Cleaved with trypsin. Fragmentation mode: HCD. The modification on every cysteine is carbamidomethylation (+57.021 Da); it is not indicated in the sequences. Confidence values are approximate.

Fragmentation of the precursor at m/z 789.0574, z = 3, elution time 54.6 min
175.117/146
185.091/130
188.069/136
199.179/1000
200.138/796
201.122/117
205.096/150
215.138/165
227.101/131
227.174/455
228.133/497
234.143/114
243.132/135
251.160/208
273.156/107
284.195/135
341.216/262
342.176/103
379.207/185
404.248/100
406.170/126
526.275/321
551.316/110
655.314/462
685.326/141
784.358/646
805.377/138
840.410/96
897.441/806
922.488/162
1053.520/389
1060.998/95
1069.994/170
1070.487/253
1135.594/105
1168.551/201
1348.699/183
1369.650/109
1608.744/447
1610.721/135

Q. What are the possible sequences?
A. {"LIEEGSKPEDVDGVLEEFGFR": "99%"}

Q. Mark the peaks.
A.
175.117: y1
199.179: a2
205.096: internal FG
215.138: internal IE-CO
227.101: internal PE
227.174: b2
243.132: internal IE
273.156: internal GSK
379.207: y3
526.275: y4
655.314: y5
685.326: b13++
784.358: y6
897.441: y7
1053.520: y9
1060.998: y19-H2O++
1069.994: y19++
1070.487: y19++ 13C
1168.551: y10
1369.650: b13
1608.744: y14

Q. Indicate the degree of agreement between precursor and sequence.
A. The calculated m/z comes out at 789.0568, for an error of +0.8 ppm.